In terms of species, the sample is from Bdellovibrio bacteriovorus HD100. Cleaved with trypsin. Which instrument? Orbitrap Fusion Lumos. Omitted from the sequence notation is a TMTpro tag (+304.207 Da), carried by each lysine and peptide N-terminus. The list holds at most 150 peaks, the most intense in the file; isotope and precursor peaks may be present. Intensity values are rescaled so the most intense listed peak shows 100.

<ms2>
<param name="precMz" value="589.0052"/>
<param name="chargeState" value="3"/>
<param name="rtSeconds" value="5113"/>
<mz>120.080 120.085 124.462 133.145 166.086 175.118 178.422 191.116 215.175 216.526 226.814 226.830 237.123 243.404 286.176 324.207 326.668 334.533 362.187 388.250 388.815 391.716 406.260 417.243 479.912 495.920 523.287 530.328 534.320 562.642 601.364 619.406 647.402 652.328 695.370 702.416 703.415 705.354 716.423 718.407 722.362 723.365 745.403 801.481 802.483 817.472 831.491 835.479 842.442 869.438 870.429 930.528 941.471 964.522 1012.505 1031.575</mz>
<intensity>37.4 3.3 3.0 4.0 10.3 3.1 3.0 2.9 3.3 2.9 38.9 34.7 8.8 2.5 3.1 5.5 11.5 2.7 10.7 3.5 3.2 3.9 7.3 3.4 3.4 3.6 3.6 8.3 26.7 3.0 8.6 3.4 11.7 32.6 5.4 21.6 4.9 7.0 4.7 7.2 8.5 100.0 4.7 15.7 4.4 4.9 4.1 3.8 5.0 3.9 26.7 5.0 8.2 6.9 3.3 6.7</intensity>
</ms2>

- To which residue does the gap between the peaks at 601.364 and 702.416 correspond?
  Observed 101.052, residue mass 101.048, matched to threonine (T).

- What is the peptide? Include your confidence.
  TQLSTEVTALLER (high)

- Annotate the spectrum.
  {"133.145": "reporter", "175.118": "y1", "286.176": "int. TAL", "406.260": "b1", "417.243": "y3", "530.328": "y4", "534.320": "b2", "601.364": "y5", "619.406": "a3", "647.402": "b3", "702.416": "y6", "703.415": "y6 iso1", "716.423": "b4-H2O", "801.481": "y7", "802.483": "y7 iso1", "817.472": "b5-H2O", "835.479": "b5", "930.528": "y8", "964.522": "b6", "1031.575": "y9"}

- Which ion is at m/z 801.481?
  For m/z 801.481, the assignment is y7: the last 7 residues (VTALLER), charge 1+.